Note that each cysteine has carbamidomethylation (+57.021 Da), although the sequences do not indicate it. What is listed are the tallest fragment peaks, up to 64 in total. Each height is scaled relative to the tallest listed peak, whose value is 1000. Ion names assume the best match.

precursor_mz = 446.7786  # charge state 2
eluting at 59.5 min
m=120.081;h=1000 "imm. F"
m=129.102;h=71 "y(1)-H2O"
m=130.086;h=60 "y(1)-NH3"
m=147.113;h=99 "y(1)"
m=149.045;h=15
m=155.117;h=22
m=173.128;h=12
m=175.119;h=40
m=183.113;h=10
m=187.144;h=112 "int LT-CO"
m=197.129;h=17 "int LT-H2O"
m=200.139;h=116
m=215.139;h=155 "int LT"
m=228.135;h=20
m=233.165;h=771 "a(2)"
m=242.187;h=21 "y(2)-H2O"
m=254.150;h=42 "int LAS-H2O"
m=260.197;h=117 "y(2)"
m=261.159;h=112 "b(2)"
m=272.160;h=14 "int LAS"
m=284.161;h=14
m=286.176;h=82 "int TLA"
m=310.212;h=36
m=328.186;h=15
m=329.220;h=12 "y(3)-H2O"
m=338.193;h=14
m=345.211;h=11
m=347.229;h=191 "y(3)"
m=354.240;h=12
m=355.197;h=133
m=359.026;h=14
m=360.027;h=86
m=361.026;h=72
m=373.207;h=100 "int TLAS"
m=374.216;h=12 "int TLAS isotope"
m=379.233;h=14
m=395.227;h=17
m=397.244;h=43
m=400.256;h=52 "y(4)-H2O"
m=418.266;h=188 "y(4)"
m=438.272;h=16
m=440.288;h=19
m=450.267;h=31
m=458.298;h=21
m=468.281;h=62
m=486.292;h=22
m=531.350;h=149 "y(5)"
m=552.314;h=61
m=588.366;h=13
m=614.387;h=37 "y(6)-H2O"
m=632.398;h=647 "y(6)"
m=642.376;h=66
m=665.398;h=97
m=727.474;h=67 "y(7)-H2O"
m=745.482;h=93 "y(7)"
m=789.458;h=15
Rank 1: FLTLASLK, probability 0.99
Calculated monoisotopic mass: 891.5430 Da | Precursor error: -0.3 ppm | From protein: Probable acetyltransferase Rv3034c (Rv3034c, O53281) | Position in protein: 81-88 | Protein's organism: Mycobacterium tuberculosis | Neutral mass: 891.543 Da

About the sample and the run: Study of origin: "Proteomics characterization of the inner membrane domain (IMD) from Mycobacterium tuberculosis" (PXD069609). Sample species: Mycobacterium tuberculosis TBR27. Membrane domains of Mycobacterium tuberculosis were separated by sucrose density gradient into the inner membrane domain (IMD) and the conventional plasma membrane-cell wall fraction (PM-CW). Proteomes were compared in biological triplicates. A separate IP experiment used PyrD-HA to purify IMD vesicles, with wild-type as negative control. Conditions of this sample: material: inner membrane domain fraction; medium: Middlebrook 7H9 with OADC. The peptides come from proteins digested with trypsin. Note that the instrument was Q Exactive.